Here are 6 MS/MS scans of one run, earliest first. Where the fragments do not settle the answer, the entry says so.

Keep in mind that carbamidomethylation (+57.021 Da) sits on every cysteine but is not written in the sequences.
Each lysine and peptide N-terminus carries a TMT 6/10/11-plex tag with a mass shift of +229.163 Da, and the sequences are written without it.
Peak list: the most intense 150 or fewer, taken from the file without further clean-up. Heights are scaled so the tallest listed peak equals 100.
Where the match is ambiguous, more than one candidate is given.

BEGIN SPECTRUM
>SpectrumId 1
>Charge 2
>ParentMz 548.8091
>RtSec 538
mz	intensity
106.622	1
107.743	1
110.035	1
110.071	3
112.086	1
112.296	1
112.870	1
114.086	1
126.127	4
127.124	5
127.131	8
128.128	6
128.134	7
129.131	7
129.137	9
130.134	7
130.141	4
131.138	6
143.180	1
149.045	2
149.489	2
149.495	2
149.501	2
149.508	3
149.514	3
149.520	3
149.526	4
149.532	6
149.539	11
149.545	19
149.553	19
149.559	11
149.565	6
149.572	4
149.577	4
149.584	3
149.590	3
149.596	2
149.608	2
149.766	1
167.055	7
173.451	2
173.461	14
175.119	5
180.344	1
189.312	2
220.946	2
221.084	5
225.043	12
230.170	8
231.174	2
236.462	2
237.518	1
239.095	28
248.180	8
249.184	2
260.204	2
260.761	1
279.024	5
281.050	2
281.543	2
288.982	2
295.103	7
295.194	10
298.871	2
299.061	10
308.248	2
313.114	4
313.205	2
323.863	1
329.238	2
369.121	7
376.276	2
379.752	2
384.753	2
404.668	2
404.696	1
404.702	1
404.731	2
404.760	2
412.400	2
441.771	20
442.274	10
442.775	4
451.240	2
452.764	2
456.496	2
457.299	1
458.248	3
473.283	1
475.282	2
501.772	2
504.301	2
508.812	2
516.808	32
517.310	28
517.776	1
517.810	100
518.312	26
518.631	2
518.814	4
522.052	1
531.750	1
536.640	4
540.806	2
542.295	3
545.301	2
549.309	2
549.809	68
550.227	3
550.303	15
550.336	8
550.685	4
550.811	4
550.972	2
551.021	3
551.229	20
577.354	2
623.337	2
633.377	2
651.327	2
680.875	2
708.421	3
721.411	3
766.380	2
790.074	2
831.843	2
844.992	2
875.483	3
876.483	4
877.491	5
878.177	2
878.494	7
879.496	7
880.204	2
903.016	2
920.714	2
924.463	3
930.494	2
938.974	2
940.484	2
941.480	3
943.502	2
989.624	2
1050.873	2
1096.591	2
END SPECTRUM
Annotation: none
Candidate sequences: none found

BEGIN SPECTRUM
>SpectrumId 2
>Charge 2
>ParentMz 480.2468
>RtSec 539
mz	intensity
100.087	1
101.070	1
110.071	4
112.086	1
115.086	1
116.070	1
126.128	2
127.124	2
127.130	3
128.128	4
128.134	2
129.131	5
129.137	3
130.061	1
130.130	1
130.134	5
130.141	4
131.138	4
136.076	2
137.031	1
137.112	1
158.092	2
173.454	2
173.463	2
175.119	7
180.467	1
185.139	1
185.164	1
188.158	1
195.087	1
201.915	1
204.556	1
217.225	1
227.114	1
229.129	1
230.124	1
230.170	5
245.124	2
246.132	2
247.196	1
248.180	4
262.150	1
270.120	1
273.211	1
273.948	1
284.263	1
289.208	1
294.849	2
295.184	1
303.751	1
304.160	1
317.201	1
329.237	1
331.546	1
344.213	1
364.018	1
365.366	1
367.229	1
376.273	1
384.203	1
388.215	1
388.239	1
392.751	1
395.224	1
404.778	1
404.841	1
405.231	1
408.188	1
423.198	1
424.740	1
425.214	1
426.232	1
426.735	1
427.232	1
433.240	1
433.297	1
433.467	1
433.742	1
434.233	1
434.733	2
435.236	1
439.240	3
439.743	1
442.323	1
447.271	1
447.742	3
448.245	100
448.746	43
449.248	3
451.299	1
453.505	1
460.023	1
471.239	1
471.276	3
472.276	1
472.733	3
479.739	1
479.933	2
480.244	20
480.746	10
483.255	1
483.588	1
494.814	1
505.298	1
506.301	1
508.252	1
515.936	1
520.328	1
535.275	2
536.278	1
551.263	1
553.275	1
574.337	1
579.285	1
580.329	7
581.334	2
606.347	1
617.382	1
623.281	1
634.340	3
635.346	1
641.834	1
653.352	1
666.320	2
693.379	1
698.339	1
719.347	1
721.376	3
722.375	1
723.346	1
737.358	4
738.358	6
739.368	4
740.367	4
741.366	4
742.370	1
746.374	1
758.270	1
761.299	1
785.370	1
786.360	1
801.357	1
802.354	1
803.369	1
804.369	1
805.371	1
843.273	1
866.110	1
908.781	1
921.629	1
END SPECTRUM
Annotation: none
Candidate sequences: unidentified

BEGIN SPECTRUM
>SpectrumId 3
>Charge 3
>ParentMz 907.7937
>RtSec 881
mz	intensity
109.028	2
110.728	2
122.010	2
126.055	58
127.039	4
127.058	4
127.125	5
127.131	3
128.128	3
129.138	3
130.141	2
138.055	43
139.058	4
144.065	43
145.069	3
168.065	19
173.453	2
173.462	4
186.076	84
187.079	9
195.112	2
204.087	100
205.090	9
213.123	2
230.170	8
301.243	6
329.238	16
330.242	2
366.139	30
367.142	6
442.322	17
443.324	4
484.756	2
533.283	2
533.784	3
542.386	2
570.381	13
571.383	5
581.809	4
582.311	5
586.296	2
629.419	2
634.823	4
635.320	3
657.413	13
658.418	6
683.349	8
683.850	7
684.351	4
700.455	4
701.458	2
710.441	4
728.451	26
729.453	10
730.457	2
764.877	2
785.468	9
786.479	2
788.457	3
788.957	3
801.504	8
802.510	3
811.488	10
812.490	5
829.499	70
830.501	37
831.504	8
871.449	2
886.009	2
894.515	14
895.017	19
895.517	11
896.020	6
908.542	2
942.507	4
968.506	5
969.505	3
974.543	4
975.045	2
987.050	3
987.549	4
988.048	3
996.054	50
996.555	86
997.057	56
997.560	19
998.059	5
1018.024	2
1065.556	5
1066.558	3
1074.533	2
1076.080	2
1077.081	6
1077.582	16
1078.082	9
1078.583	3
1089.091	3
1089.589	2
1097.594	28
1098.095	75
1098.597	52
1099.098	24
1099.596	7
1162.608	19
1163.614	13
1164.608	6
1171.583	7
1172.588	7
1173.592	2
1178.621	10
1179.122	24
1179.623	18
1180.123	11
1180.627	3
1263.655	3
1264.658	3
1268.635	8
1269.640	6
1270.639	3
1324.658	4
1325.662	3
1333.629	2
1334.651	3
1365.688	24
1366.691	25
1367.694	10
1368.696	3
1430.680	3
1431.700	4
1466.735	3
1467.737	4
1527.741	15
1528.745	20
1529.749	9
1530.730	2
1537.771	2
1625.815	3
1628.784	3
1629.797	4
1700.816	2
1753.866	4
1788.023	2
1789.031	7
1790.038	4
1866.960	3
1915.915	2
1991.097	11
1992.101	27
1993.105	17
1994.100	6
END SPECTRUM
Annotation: none
Candidate sequences: none found

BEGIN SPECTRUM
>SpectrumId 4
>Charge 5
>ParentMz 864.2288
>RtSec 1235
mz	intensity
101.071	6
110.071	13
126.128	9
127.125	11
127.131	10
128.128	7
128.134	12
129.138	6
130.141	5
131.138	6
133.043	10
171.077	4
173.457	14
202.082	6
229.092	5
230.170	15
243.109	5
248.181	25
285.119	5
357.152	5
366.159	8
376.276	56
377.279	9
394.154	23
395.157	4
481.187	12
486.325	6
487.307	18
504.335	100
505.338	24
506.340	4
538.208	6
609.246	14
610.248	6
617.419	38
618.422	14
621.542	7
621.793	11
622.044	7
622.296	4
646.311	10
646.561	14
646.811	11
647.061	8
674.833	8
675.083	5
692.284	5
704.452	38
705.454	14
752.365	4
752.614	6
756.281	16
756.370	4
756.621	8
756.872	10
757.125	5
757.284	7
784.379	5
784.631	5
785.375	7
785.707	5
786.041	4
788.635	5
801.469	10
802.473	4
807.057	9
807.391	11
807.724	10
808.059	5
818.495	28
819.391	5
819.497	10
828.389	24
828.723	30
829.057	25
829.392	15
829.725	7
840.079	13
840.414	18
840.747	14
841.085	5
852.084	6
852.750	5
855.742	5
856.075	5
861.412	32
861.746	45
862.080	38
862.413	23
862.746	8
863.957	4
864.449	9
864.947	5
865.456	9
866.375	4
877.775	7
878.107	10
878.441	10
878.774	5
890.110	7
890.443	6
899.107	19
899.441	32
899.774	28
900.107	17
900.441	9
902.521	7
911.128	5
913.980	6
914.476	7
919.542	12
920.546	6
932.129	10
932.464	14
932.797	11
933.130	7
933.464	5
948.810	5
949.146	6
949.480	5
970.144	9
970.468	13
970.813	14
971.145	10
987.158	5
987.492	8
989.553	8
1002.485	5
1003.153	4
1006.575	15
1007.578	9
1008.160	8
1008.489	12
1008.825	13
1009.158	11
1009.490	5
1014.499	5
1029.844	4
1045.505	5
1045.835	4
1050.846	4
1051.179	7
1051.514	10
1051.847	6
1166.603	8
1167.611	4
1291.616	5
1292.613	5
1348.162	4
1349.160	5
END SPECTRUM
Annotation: none
Candidate sequences: no reliable match

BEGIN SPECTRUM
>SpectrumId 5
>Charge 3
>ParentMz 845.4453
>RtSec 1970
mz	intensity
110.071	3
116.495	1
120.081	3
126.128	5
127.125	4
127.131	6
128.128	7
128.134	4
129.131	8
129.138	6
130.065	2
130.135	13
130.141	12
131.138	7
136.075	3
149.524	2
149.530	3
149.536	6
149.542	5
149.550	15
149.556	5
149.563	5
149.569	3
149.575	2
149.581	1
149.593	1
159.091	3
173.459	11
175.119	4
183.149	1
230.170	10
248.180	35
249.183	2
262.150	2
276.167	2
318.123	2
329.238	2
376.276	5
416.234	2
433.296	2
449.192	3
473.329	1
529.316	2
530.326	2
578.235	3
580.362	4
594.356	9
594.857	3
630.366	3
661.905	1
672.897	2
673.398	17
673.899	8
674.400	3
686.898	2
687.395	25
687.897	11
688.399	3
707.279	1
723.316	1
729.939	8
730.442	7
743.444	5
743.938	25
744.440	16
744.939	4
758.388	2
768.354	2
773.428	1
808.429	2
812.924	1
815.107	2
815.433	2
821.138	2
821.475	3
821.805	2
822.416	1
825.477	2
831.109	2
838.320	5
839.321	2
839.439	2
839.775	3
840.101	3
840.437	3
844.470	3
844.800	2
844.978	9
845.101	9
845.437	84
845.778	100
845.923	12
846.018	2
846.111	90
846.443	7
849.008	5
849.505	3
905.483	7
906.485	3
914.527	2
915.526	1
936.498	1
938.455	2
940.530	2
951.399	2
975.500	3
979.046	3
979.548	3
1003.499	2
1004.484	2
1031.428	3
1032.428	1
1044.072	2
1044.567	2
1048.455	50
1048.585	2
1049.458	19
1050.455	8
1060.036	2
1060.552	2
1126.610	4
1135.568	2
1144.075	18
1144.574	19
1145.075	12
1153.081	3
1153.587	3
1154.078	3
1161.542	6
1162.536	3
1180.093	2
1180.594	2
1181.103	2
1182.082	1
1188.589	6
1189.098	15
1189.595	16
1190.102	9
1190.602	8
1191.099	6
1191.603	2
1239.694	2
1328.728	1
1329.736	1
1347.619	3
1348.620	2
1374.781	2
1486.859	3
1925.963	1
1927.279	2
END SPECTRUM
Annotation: none
Candidate sequences: unidentified

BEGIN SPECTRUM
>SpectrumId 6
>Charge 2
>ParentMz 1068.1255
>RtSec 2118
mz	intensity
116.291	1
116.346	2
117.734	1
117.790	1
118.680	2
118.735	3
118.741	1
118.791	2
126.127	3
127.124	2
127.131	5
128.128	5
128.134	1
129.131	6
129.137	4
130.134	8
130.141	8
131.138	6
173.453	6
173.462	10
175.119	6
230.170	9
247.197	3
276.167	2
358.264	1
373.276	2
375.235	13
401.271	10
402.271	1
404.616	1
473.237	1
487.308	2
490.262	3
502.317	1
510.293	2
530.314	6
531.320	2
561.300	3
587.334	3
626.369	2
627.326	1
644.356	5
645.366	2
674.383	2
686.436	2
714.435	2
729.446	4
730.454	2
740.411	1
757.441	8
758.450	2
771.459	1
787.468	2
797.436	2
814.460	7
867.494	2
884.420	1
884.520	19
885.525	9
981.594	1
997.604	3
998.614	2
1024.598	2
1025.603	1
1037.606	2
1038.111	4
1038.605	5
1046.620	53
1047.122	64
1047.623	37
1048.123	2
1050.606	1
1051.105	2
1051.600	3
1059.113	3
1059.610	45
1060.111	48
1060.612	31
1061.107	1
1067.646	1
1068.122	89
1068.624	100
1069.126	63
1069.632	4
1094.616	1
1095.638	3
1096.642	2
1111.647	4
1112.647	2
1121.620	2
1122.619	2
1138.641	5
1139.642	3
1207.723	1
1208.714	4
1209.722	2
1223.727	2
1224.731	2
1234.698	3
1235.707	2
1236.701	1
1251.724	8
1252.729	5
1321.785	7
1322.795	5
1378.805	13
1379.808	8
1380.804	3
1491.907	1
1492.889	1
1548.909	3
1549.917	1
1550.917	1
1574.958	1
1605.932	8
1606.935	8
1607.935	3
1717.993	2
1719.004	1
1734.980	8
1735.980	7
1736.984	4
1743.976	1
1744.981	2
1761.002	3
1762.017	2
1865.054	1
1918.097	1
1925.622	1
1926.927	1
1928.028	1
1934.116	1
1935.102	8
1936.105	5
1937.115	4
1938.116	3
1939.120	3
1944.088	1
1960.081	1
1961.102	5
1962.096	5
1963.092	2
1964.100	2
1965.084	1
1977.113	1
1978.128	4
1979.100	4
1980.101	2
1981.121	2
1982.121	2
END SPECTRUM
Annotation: none
Candidate sequences: unassigned

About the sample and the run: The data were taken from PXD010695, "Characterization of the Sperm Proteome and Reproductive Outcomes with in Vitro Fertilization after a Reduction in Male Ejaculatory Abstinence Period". The sample comes from Homo sapiens. Recorded for this sample: material: sperm from semen; clinical group: normal. Proteins were digested with trypsin. Instrument and fragmentation method: Orbitrap Fusion, HCD.